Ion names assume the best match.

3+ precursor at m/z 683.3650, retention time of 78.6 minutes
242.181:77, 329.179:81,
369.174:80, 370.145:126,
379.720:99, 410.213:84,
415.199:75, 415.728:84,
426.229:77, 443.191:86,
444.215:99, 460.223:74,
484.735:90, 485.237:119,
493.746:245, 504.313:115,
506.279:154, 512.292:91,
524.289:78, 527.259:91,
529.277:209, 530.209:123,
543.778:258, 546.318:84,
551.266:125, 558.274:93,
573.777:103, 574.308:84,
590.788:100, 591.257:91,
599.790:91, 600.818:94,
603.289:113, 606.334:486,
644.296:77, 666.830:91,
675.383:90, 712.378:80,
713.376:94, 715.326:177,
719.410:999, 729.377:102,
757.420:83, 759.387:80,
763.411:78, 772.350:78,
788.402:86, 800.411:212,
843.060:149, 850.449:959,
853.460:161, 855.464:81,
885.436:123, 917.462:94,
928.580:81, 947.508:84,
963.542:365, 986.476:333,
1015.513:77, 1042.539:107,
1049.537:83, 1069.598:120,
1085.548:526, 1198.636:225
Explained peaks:
y5	606.334
y6	719.410
y7	850.449
y8	963.542
y17++	917.462
b7	729.377
b8	800.411
b10	986.476
b10++	493.746
b11	1085.548
b12	1198.636
b10-H2O++	484.735
b10-NH3++	485.237
b14-NH3++	713.376
b15-H2O++	763.411
internal LTN	329.179
internal MLTN	460.223
Proposed sequence: TLGKEEAAEGVLMLTNMLK
Certainty: 90%
Calculated monoisotopic mass: 2047.0693 Da; Precursor mass error: +1.9 ppm; Cleavages seen: 8 of 18; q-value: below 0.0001; Protein match: Uncharacterized membrane protein YccC (SAMN05444388_105274, A0A1M5P8F5); Position in protein: 319-337; Protein's organism: Flavobacterium johnsoniae; Neutral mass: 2047.073 Da; Order taken from the database: T1-L2, G3-A7, E9-G10, T15-K19

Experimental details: The specimen is from Flavobacterium johnsoniae. The enzyme used for digestion was trypsin. The measurements were made on timsTOF Pro.